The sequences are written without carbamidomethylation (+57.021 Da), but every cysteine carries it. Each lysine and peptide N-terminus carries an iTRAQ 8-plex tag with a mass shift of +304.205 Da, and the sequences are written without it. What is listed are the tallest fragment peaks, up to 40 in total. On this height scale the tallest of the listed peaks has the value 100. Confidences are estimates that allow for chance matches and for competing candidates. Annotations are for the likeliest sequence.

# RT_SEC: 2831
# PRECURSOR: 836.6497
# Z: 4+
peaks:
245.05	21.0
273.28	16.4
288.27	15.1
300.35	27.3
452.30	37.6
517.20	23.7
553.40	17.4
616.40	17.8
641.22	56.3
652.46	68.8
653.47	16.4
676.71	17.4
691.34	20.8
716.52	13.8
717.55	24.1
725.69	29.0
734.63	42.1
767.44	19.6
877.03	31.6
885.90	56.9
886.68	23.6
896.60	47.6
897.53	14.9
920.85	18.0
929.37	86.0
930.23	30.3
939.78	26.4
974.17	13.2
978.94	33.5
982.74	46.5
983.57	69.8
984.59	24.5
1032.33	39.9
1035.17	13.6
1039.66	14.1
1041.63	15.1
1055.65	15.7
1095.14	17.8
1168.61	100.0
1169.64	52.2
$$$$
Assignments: b8 = 1168.61; b6 = 983.57; b3 = 652.46; b8 isotope = 1169.64; b5 = 896.60; y16++ = 982.74; y17++ = 1032.33; b1 = 452.30; b14++ = 939.78; b6 isotope = 984.59; y6 = 717.55; b4 = 767.44; y5 = 616.40; b2 = 553.40; y11++ = 676.71; b3 isotope = 653.47; y2 = 288.27; b5 isotope = 897.53
Call: M[Oxidation]TVDESGQLVSCSM[Dioxidation]DDTVRYTNLTLR
Match confidence: 0.85
Modifications: oxidation on M1 and dioxidation on M14 | Chemical formula: C129[13C]7H227N38[15N]O52S3 | Monoisotopic mass: 3342.5685 Da | Error: +0.4 ppm | Backbone bonds with an ion: 14 of 25 | Precursor neutral mass: 3342.570 Da | Residues the ladder does not order: G7-Q8, S11-M14, D16-Y20, N22-T24, L25-R26

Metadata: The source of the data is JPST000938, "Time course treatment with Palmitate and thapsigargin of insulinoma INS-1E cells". Organism(s): Rattus rattus. Proteins digested, iTRAQ 8-plex labelled, pooled, fractionated by liquid chromatography (fractions each run separately), analysed by LC-MS/MS on LTQ Orbitrap Velos. Recorded for this sample: material: INS-1E insulinoma cells; strain: INS-1E. The enzyme used for digestion was trypsin. MS/MS on LTQ Orbitrap Velos, fragmentation by CID. Fragment tolerance: 0.5 m/z.